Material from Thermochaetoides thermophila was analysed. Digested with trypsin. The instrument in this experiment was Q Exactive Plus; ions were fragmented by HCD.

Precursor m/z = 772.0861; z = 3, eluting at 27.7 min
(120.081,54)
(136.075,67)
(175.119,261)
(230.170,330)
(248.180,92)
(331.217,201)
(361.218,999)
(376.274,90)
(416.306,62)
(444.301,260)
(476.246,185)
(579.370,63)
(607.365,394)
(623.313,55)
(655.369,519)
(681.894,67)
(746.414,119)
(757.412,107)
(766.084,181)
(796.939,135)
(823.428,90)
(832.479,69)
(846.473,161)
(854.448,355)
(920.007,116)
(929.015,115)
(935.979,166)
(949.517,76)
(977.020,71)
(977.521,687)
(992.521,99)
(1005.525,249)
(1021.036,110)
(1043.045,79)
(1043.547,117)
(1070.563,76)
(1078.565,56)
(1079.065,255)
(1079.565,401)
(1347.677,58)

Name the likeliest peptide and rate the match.
[+229.1629]-TIYPWDK[+229.1629]ETVFN[+0.9840]SVR
Probability: 99%
Also possible: none

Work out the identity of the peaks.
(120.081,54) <imm(F)>
(136.075,67) <imm(Y)>
(175.119,261) <y1>
(230.170,330) <intact tag>
(248.180,92) <unassigned>
(331.217,201) <b1>
(361.218,999) <y3>
(376.274,90) <unassigned>
(416.306,62) <a2>
(444.301,260) <b2>
(476.246,185) <y4>
(579.370,63) <a3>
(607.365,394) <b3>
(623.313,55) <y5>
(655.369,519) <y9^2>
(681.894,67) <b7^2>
(746.414,119) <b8^2>
(757.412,107) <unassigned>
(766.084,181) <p-18^3>
(796.939,135) <b9^2>
(823.428,90) <y7>
(832.479,69) <unassigned>
(846.473,161) <b10^2>
(854.448,355) <y12^2>
(920.007,116) <b11^2>
(929.015,115) <unassigned>
(935.979,166) <y13^2>
(949.517,76) <unassigned>
(977.020,71) <unassigned>
(977.521,687) <b12^2>
(992.521,99) <y14^2>
(1005.525,249) <b6>
(1021.036,110) <b13^2>
(1043.045,79) <unassigned>
(1043.547,117) <unassigned>
(1070.563,76) <b14^2>
(1078.565,56) <unassigned>
(1079.065,255) <unassigned>
(1079.565,401) <unassigned>
(1347.677,58) <unassigned>

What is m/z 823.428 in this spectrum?
m/z: 823.428 | Ion: y7 | Description: the last 7 residues (TVFNSVR), charge 1+

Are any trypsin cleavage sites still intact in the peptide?
The count is 1, after K7.

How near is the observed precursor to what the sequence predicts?
That is an error of -2.0 ppm, since the calculated m/z is 772.0876.